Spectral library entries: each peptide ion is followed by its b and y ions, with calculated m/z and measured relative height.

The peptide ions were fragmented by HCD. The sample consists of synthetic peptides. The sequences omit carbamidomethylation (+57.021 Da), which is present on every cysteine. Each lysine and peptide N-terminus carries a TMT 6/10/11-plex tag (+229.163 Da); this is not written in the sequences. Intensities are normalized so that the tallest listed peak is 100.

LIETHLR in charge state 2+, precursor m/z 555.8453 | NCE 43
175.119 100 y1
288.203 21 y2
343.254 61 b1
412.247 12 b5²⁺
425.262 11 y3
456.338 33 b2
526.310 36 y4
585.381 70 b3
655.352 11 y5
686.429 75 b4
768.436 16 y6
823.488 12 b5

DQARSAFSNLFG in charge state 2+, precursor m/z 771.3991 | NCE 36
223.108 13 y2
336.192 1 y3
345.197 14 b1
429.735 2 b6²⁺
473.256 4 b2
503.269 4 b7²⁺
544.293 3 b3
546.785 9 b8²⁺
603.807 100 b9²⁺
660.349 40 b10²⁺
700.394 2 b4
733.883 17 b11²⁺
858.463 1 b6
1005.531 2 b7
1069.542 2 y10
1092.564 3 b8
1197.601 10 y11
1206.606 13 b9
1319.691 3 b10

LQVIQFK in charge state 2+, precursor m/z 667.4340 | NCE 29
343.254 100 b1
376.276 53 y1
471.313 63 b2
523.344 45 y2
570.381 81 b3
651.403 74 y3
683.465 67 b4
764.487 97 y4
811.524 45 b5
863.555 54 y5
958.592 32 b6
991.614 87 y6

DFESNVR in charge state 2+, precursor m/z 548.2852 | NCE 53
175.119 70 y1
274.187 6 y2
345.197 100 b1
388.230 2 y3
475.262 7 y4
492.266 36 b2
621.308 29 b3
708.340 4 b4
751.373 4 y6

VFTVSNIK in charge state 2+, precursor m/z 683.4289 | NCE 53
329.239 100 b1
376.276 29 y1
476.307 43 b2
489.360 8 y2
577.355 27 b3
603.403 3 y3
676.423 6 b4
690.435 5 y4
763.455 4 b5
789.503 1 y5
877.498 2 b6

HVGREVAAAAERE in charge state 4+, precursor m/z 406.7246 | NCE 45
148.060 6 y1
184.118 17 b1²⁺
227.145 8 b4³⁺
270.159 23 b5³⁺
303.182 3 b6³⁺
304.162 57 y2
340.214 60 b4²⁺
367.229 48 b1
404.735 100 b5²⁺
433.204 40 y3
454.269 59 b6²⁺
466.298 12 b2
489.788 45 b7²⁺
504.241 71 y4
523.319 11 b3
525.306 10 b8²⁺
575.278 36 y5
646.315 11 y6
978.568 5 b7

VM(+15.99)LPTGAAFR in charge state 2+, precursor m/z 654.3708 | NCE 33
175.119 44 y1
322.187 2 y2
329.239 63 b1
393.224 2 y3
476.274 20 b2
521.283 11 y5
589.358 21 b3
719.383 69 y7
787.459 3 b5
832.468 24 y8
844.480 12 b6
915.517 100 b7
979.503 22 y9
986.554 23 b8
1133.623 8 b9

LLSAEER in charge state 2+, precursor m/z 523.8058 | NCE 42
175.119 100 y1
304.162 64 y2
343.254 37 b1
456.338 21 b2
504.241 6 y4
543.370 36 b3
591.273 9 y5
614.407 31 b4
704.357 16 y6
743.450 32 b5
872.493 10 b6

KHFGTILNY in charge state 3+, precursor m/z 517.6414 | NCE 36
182.081 13 y1
294.218 1 b1²⁺
296.124 6 y2
362.747 13 b2²⁺
436.281 13 b3²⁺
464.792 25 b4²⁺
515.316 100 b5²⁺
571.858 53 b6²⁺
587.428 5 b1
628.400 16 b7²⁺
685.421 15 b8²⁺
724.487 2 b2
1029.625 2 b5
1142.709 1 b6